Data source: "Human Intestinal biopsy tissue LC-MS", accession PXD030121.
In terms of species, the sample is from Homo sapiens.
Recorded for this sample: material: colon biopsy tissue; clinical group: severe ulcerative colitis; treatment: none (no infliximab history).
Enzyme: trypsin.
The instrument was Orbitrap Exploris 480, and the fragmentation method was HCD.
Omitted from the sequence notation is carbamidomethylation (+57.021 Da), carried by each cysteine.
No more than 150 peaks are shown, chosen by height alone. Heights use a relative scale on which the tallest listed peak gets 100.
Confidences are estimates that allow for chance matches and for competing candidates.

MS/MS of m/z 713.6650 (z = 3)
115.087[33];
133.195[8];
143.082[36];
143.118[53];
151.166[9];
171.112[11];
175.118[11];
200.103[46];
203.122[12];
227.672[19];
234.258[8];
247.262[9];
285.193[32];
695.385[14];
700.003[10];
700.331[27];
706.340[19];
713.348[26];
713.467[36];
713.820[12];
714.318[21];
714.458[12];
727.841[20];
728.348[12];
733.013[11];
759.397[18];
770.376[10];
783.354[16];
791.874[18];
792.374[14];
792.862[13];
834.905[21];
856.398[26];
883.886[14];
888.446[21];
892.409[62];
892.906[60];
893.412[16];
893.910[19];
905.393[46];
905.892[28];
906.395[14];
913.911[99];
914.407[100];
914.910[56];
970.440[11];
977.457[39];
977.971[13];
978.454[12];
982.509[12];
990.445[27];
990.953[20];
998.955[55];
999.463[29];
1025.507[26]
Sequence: AAGIDEQENWHEGK(+43.01)ENIR
Confidence in the match: more likely than not
Competing matches: -
Precursor neutral mass: 2137.973 Da
Peak assignments:
| m/z | ion |
|---|---|
| 115.087 | a2+ |
| 143.082 | b2+ |
| 143.118 | int(GI-CO) |
| 171.112 | int(GI) |
| 175.118 | y1+ |
| 200.103 | b3+ |
| 727.841 | y11++ |
| 728.348 | y11++ isotope |
| 759.397 | y6+ |
| 783.354 | y12-NH3++ |
| 791.874 | y12++ |
| 792.374 | y12++ isotope |
| 856.398 | y13++ |
| 888.446 | y7+ |
| 905.393 | y14-NH3++ |
| 905.892 | y14-NH3++ isotope |
| 906.395 | y14-NH3++ 2nd isotope |
| 913.911 | y14++ |
| 914.407 | y14++ isotope |
| 914.910 | y14++ 2nd isotope |
| 970.440 | y15++ |
| 990.445 | y16-NH3++ |
| 990.953 | y16-NH3++ isotope |
| 998.955 | y16++ |
| 999.463 | y16++ isotope |
| 1025.507 | y8+ |